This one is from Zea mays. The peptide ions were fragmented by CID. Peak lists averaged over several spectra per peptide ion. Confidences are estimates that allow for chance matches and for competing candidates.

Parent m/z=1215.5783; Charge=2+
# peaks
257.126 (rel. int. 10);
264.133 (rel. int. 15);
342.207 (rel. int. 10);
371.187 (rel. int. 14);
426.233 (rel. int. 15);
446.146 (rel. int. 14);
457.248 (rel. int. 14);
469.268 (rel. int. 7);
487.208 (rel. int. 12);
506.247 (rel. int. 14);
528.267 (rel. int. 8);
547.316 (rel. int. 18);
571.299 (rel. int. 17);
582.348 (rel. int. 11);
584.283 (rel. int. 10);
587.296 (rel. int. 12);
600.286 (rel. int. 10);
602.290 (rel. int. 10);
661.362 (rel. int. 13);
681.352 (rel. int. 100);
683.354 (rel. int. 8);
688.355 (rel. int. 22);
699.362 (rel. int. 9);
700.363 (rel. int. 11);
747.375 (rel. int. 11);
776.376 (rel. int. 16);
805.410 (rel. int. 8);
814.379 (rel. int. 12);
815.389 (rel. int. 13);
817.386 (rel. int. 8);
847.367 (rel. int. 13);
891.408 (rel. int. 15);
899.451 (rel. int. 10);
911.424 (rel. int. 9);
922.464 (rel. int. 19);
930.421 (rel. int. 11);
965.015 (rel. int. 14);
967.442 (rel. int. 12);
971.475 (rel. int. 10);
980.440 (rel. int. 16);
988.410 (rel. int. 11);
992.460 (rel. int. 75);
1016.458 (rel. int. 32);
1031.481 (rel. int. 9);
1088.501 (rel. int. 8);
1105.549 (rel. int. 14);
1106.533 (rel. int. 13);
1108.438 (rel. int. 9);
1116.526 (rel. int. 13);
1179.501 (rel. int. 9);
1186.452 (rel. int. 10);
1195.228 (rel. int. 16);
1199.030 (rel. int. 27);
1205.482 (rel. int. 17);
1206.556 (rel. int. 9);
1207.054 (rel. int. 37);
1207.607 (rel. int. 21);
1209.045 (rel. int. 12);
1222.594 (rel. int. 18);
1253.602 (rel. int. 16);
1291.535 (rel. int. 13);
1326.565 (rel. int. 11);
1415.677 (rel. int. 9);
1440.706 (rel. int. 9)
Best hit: AQGLETVDNSYFITDDNVGMLK
Conf.: high
Alternatives: none
Monoisotopic mass: 2429.1421 Da | Matched intensity: 39% | Backbone bonds with an ion: 11 of 21
Matched peaks:
681.352  b7-H2O
992.460  y9
1207.054  precursor-NH3 2+
547.316  y5
776.376  y7
891.408  y8
446.146  internal-TDDN
1105.549  y10
661.362  y6
815.389  b8 M+1
814.379  b8
600.286  b6
257.126  b3
911.424  b9-NH3
1415.677  y12
699.362  b7
1206.556  precursor-H2O 2+
1088.501  y10-NH3